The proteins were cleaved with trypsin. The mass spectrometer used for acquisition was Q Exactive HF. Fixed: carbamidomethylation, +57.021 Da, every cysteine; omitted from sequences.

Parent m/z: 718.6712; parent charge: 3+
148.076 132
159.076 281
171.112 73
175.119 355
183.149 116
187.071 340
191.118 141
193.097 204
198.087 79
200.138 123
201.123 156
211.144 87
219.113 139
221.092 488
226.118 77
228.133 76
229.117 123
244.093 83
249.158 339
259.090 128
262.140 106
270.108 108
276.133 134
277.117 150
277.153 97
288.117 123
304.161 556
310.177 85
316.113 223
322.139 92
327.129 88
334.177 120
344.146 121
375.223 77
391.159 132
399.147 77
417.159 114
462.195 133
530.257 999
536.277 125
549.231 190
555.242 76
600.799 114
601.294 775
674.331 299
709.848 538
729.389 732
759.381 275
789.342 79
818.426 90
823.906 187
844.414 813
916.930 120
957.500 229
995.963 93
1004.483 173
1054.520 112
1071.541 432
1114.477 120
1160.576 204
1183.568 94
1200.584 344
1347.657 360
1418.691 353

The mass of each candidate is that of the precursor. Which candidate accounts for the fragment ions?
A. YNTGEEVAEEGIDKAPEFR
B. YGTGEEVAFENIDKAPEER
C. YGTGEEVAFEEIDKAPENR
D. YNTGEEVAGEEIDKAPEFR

The answer is YGTGEEVAFENIDKAPEER, option B.

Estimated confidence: secure
Identified fragments:
m/z 159.08: int GT
m/z 171.11: int VA
m/z 175.12: y1
m/z 187.07: int GE
m/z 191.12: int AF-CO
m/z 193.10: a2
m/z 200.14: int KA
m/z 201.12: int EV-CO
m/z 219.11: int AF
m/z 221.09: b2
m/z 228.13: int NI
m/z 229.12: int EV
m/z 244.09: int EN
m/z 259.09: int EE
m/z 270.11: int TGE-H2O
m/z 277.12: int FE
m/z 288.12: int TGE
m/z 304.16: y2
m/z 316.11: int GEE
m/z 322.14: b3
m/z 391.16: int FEN
m/z 417.16: int TGEE
m/z 462.20: int AFEN
m/z 530.26: y4
m/z 536.28: y9++
m/z 600.80: y10++
m/z 601.29: y5
m/z 674.33: y11++
m/z 709.85: y12++
m/z 729.39: y6
m/z 759.38: y13++
m/z 789.34: b8-H2O
m/z 823.91: y14++
m/z 844.41: y7
m/z 916.93: y16++
m/z 957.50: y8
m/z 995.96: y18++
m/z 1054.52: y9-NH3
m/z 1071.54: y9
m/z 1183.57: y10-NH3
m/z 1200.58: y10
m/z 1347.66: y11
m/z 1418.69: y12